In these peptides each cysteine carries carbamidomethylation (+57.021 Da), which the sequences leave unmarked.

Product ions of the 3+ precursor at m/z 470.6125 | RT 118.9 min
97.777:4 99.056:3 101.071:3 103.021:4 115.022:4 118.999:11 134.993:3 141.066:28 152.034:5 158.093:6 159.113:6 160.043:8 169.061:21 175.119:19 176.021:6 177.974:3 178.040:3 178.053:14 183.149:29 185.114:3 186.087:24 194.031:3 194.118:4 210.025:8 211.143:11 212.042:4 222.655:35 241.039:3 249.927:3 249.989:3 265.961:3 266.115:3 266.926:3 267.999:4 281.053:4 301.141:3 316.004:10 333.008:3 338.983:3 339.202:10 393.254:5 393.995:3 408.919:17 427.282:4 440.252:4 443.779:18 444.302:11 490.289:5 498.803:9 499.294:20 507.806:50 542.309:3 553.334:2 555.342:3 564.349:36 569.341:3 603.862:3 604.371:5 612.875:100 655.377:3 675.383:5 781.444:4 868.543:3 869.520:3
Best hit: ANPLQTLIDLRR
Estimated confidence: confident
Modified residues: none
Error: +0.4 ppm
Share of listed intensity explained: 69%
Cleavages seen: 7 of 11
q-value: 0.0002
Observed mass: 1408.816 Da
Order not fixed by the main ion series: A1-N2, L7-D9, L10-R11
Assigned peaks: {"imm. Q": 101.07, "a2": 158.09, "b2-17": 169.06, "y1": 175.12, "internal PL-28": 183.15, "b2": 186.09, "internal PL": 211.14, "y3^2": 222.66, "b3-17": 266.12, "internal PLQ": 339.20, "y6^2": 393.25, "y10^3": 408.92, "y3-17": 427.28, "internal PLQT": 440.25, "y7^2": 443.78, "y3": 444.30, "y8-18^2": 498.80, "y8-17^2": 499.29, "y8^2": 507.81, "y4-17": 542.31, "internal PLQTL": 553.33, "y9-18^2": 555.34, "y9^2": 564.35, "y10^2": 612.88, "y7-18": 868.54, "y7-17": 869.52}

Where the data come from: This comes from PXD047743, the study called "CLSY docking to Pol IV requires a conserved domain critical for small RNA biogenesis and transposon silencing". Sample species: Arabidopsis thaliana. The digest was prepared with trypsin. The mass spectrometer used for acquisition was Q Exactive.